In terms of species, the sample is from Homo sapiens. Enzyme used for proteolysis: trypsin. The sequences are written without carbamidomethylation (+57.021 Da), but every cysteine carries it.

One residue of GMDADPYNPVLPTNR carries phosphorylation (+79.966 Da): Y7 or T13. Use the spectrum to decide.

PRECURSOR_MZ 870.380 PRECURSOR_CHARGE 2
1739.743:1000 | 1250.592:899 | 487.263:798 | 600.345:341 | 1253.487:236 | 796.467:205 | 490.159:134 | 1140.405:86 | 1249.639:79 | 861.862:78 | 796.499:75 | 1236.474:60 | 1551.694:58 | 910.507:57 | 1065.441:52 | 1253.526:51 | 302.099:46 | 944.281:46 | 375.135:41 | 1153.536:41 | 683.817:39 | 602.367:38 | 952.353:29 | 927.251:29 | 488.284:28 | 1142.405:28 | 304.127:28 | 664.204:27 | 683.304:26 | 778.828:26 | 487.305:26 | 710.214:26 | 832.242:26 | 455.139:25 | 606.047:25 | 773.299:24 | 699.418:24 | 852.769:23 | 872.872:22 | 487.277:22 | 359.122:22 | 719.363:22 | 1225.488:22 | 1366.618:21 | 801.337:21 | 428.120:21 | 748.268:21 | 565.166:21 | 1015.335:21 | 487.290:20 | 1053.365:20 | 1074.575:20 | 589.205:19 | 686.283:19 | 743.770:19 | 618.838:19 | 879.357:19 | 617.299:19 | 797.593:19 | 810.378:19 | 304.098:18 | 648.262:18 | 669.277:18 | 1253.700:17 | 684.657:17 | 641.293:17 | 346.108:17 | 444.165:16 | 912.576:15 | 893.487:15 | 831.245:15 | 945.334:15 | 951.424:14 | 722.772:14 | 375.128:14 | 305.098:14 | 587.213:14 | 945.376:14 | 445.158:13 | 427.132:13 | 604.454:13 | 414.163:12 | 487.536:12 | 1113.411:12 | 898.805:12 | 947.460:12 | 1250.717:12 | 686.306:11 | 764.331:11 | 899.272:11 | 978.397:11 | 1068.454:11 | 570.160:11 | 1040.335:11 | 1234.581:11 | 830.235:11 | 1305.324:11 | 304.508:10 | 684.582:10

For y4+ at 487.263, y5+ at 600.345 and b11+ at 1253.487, Y7 gives a match and placement on T13 gives none. Modification site Y7, peptide GMDADPY(ph)NPVLPTNR.

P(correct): 99%
Peak identities: 302.099 (internal-DAD); 304.098 (b3+); 375.135 (b4+); 487.263 (y4+); 490.159 (b5+); 570.160 (internal-DPY(ph)N); 587.213 (b6+); 600.345 (y5+); 683.304 (y11++); 699.418 (y6+); 796.467 (y7+); 830.235 (b7+); 861.862 (prec-NH3++); 893.487 (y8-NH3+); 910.507 (y8+); 927.251 (b8-NH3+); 944.281 (b8+); 1140.405 (b10+); 1153.536 (y9+); 1225.488 (a11+); 1236.474 (b11-NH3+); 1250.592 (y10+); 1253.487 (b11+); 1551.694 (y13+); 1739.743 (prec+)